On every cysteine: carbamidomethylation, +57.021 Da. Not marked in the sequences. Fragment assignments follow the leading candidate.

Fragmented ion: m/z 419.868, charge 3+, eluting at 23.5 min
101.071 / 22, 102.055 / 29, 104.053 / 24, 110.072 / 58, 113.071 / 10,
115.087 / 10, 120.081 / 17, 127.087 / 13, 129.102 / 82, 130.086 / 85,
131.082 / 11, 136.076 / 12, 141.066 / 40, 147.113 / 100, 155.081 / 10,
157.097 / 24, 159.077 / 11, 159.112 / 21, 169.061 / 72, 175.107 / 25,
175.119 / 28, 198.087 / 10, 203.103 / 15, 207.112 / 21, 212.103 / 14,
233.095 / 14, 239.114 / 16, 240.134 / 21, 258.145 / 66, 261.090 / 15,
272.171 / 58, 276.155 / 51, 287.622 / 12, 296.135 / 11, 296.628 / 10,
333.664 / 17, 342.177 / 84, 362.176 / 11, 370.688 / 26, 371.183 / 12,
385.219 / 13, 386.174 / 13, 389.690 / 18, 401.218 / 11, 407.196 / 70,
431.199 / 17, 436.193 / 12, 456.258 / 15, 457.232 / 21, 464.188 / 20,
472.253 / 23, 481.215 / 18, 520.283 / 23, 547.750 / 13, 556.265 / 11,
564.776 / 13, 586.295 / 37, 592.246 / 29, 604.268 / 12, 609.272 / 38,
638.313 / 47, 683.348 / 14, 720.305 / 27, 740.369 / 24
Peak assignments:
immonium Q 101.071
a1 102.055
immonium M 104.053
immonium H 110.072
y1-H2O 129.102
y1-NH3 130.086
y1 147.113
a2 159.077
b2-H2O 169.061
int ME-CO 233.095
int TH 239.114
y2-H2O 258.145
int ME 261.090
y2 276.155
int GTH 296.135
b6-H2O^2 296.628
y3 407.196
y7^2 457.232
b5-H2O 464.188
y4 520.283
y10-NH3^2 556.265
y10^2 564.776
b6-H2O 592.246
b7-H2O 720.305
Call: EGGTHQQLMEK
How sure: 99%
Modified residues: none
Calculated monoisotopic mass: 1256.5819 Da
Cleavages seen: 6 of 10
Stretches of unproven order: G2-T4, H5-Q7

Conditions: Sample species: Homo sapiens. The sample: material: colorectal tissue, microdissected cells (FFPE); clinical group: adenoma. The protein sample was treated with trypsin for digestion. Fragment ions were generated by HCD.